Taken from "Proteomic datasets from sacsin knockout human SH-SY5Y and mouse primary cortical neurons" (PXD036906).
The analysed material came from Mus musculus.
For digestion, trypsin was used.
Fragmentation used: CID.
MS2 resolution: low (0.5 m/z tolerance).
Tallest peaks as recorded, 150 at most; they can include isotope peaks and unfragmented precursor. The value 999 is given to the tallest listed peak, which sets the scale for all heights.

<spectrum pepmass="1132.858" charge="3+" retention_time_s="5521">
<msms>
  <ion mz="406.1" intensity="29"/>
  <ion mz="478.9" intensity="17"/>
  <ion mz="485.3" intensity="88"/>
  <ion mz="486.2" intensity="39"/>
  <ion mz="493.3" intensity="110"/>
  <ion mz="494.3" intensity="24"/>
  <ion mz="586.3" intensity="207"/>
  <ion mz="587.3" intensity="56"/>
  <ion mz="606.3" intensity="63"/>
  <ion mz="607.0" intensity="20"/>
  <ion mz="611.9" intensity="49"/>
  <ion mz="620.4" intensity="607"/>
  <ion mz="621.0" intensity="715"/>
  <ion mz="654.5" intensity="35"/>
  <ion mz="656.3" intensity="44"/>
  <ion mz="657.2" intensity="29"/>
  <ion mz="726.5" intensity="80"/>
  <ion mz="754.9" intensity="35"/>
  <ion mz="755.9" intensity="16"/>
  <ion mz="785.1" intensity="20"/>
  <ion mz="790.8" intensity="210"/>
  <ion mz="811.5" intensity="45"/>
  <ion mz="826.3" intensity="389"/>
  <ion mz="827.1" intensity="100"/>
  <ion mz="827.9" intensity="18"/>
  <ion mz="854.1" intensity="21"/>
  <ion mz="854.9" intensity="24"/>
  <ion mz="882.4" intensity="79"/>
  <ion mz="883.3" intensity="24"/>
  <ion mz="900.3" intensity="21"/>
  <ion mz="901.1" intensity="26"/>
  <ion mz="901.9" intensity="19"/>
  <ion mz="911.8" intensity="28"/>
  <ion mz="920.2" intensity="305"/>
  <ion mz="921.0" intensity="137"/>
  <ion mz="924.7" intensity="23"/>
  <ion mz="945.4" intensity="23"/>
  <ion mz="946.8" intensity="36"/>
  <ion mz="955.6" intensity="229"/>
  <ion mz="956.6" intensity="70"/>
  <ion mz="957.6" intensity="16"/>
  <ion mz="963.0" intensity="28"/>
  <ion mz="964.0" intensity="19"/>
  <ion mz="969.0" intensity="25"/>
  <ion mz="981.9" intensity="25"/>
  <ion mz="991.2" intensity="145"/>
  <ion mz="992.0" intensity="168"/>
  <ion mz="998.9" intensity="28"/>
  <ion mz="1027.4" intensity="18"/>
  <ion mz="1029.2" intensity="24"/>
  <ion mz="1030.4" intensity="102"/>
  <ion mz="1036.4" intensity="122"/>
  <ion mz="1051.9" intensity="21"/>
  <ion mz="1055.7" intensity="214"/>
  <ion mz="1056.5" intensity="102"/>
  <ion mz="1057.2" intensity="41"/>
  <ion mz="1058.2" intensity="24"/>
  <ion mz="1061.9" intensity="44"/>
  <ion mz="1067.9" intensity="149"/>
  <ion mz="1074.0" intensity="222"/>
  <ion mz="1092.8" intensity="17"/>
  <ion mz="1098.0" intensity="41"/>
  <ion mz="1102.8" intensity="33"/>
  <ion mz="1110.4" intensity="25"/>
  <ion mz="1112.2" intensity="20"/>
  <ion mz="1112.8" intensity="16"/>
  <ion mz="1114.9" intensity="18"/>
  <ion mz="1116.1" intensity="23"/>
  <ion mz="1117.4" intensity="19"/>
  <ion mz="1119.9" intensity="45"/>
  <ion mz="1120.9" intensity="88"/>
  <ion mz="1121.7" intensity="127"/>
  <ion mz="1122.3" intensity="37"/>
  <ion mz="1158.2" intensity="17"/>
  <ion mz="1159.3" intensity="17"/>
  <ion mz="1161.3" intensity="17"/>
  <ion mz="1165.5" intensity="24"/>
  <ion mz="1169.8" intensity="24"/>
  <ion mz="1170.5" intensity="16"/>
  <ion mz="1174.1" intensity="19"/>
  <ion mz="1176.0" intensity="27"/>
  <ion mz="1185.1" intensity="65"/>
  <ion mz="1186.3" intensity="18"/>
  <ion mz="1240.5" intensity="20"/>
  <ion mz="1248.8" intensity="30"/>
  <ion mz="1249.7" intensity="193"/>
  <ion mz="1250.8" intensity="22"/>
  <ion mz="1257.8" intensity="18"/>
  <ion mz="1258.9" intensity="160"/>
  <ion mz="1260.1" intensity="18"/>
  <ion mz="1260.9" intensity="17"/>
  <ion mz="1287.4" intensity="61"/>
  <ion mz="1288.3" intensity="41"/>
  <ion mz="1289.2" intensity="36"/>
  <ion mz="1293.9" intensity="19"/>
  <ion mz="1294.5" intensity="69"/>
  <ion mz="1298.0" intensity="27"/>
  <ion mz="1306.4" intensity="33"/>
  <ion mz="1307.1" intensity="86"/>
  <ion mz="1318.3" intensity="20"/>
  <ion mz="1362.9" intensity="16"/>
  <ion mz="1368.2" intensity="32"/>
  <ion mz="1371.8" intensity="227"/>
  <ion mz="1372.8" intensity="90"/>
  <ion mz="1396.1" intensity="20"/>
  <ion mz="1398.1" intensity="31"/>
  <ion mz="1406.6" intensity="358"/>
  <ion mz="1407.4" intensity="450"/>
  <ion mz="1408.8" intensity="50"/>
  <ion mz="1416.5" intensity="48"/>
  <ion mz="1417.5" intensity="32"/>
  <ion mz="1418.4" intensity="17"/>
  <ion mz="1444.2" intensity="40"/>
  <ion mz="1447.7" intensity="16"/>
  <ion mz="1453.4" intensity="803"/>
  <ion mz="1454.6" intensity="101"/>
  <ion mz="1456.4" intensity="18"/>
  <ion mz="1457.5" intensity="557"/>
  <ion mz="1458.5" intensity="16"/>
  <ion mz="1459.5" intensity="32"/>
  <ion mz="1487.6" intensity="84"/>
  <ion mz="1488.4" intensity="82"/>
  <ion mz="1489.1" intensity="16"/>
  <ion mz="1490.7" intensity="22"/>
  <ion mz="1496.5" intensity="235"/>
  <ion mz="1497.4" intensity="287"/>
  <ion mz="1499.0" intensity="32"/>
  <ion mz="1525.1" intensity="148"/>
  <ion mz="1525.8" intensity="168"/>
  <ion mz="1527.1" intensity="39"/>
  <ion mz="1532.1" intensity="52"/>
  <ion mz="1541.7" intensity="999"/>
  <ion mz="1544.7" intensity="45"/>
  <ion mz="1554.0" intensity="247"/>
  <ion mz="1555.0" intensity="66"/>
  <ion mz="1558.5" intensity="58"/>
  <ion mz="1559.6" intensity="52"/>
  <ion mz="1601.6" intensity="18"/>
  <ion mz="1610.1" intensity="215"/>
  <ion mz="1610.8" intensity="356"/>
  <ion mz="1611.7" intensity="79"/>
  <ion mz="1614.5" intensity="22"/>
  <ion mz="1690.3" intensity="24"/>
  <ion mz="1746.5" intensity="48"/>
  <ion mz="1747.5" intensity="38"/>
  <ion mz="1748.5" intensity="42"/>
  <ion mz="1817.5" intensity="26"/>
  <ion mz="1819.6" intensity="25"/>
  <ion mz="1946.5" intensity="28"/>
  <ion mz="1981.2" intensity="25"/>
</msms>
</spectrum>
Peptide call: [+229.1629]-SPATPQAK[+229.1629]PDGAAGMAAEEEEDEYSGGLC[+57.0215]
Posterior probability: 0.99
Competing matches: none found
PTMs: a TMT 6/10/11-plex tag on the N-terminus, a TMT 6/10/11-plex tag on K8 and carbamidomethylation on C29 | Formula: C136[13C]8H224N34[15N]2O54S2 | Cleavages seen: 18 of 28 | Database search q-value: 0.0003 | Protein's organism: Mus musculus | Observed mass: 3395.552 Da | Order not shown by the fragments: S1-A3, P5-Q6, A7-K8, P9-D10, G11-A12, G14-M15, G27-L28
Peak annotations: 406.1 -> y4, 485.3 -> b3, 486.2 -> b3 isotope, 493.3 -> y5, 494.3 -> y5 isotope, 586.3 -> b4, 587.3 -> b4 isotope, 620.4 -> b8^2, 656.3 -> y6, 726.5 -> b10^2, 790.8 -> b12^2, 811.5 -> b6, 826.3 -> b13^2, 900.3 -> y8, 920.2 -> b15^2, 955.6 -> b16^2, 991.2 -> b17^2, 1055.7 -> b18^2, 1287.4 -> y11, 1288.3 -> y11 isotope, 1307.1 -> b22^2, 1406.6 -> y25^2, 1416.5 -> y12, 1417.5 -> y12 isotope, 1487.6 -> y13, 1496.5 -> b25^2, 1525.1 -> b26^2, 1558.5 -> y14, 1559.6 -> y14 isotope, 1610.1 -> b28^2, 1746.5 -> y16, 1747.5 -> y16 isotope, 1981.2 -> b17